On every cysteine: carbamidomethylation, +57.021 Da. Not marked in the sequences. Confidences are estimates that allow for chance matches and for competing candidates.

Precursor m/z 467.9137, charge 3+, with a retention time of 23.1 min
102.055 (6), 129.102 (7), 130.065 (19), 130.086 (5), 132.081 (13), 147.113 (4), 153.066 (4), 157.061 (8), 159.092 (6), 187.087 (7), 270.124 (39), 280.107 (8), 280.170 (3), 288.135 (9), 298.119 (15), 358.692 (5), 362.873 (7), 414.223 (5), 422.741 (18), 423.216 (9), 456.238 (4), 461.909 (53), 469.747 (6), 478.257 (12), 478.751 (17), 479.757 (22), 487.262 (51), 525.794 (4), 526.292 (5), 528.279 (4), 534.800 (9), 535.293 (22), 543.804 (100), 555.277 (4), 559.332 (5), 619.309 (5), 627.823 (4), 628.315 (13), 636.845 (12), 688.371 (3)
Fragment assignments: 147.113: y1, 559.332: y4, 280.170: y4++, 688.371: y5, 422.741: y6++, 487.262: y7++, 543.804: y8++, 362.873: y8+++, 636.845: y9++, 628.315: b9++, 129.102: y1-H2O, 130.086: y1-NH3, 478.257: y7-H2O++, 478.751: y7-NH3++, 534.800: y8-H2O++, 535.293: y8-NH3++, 298.119: b2-H2O, 555.277: b8-H2O++, 619.309: b9-H2O++, 102.055: a1, 288.135: a2, 461.909: precursor-H2O+++, 528.279: internal LERE, 159.092: imm(W)
Plausible peptides:
  EWLEREQRQK, probability 0.99
Mods: none | Formula: C60H96N20O19 | Theoretical neutral mass: 1400.7161 Da | Mass error: +2.3 ppm | Bond coverage: 7 of 9 | Source protein: WW domain-containing adapter protein with coiled-coil (WAC, Q9BTA9) | Protein positions: 162-171 | Taxon: Homo sapiens

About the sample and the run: Origin (species): Homo sapiens. Proteins were proteolysed with trypsin. Precursor fragmentation: HCD.